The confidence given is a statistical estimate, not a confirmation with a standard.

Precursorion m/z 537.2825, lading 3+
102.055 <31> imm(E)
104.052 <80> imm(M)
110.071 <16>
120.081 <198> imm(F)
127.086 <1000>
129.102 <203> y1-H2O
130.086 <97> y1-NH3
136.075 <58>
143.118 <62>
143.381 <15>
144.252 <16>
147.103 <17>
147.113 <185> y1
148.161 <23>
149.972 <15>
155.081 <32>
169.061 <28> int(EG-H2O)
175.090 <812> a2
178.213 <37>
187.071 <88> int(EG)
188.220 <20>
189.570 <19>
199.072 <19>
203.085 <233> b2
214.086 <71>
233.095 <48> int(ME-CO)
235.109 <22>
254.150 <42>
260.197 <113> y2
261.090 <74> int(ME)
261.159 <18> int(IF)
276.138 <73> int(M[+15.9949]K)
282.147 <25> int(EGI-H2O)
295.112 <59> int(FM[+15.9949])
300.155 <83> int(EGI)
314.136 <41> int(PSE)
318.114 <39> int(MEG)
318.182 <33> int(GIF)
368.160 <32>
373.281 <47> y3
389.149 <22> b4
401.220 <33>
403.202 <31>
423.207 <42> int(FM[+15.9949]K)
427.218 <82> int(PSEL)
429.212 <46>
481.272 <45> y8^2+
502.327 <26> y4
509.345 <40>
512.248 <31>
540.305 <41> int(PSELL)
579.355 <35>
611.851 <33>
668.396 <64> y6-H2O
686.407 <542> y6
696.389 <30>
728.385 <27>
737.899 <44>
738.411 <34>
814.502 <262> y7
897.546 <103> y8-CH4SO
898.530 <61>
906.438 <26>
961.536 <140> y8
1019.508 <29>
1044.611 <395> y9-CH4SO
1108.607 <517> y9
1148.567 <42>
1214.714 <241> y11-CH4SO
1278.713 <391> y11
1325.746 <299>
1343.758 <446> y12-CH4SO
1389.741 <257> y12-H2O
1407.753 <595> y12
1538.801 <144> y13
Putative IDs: {"AMEGIFM[+15.9949]KPSELLK": "99%"}
PTMs: oxidation on M7 | Molecular formula: C72H120N16O21S2 | Calculated monoisotopic mass: 1608.8255 Da | Error: +0.1 ppm | Intensity explained: 75% | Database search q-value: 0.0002

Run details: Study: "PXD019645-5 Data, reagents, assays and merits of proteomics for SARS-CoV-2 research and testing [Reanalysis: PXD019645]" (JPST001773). Protein cleavage by trypsin. Instrument for these spectra: Orbitrap Fusion Lumos.